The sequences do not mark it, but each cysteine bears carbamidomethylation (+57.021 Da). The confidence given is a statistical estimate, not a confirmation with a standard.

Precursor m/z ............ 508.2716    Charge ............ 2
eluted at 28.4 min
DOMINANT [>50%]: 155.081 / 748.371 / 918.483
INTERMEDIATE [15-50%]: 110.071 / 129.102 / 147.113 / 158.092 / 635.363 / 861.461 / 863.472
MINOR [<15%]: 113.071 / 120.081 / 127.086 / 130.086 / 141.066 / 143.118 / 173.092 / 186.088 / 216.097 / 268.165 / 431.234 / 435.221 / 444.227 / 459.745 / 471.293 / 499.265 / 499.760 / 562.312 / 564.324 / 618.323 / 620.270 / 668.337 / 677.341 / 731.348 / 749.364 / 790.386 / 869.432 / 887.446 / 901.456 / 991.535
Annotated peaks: y1 +K (147.113) | y4 +RMQ (562.312) | y5 +D (677.341) | y6 +A (748.371) | y7 +I (861.461) | y7^2+ (431.234) | y8 +G (918.483) | y8^2+ (459.745) | b2 +PG (155.081) | b3 +I (268.165) | b8 (869.432) | b8^2+ (435.221) | y1-H2O (129.102) | y1-NH3 (130.086) | y6-NH3 (731.348) | y8-NH3 (901.456) | a2 (127.086) | precursor-H2O^2+ (499.265) | precursor-NH3^2+ (499.760)
Likeliest peptide: PGIADRMQK (toss-up); else PGLADRMQK (toss-up)
Observed mass: 1014.529 Da

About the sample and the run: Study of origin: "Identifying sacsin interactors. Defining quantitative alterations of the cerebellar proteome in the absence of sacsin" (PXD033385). Species in the dataset: Homo sapiens and Mus musculus. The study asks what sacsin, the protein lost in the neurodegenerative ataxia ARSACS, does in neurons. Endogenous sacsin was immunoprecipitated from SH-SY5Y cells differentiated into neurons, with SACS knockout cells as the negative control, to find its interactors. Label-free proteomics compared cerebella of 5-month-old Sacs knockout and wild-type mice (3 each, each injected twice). Experimental condition: strain: C57BL/6; material: cerebellum; genotype: Sacs knockout; extract: whole tissue lysate (8 M urea); method: Orbitrap Exploris 480. Protein digestion was performed with trypsin. Fragmented using HCD.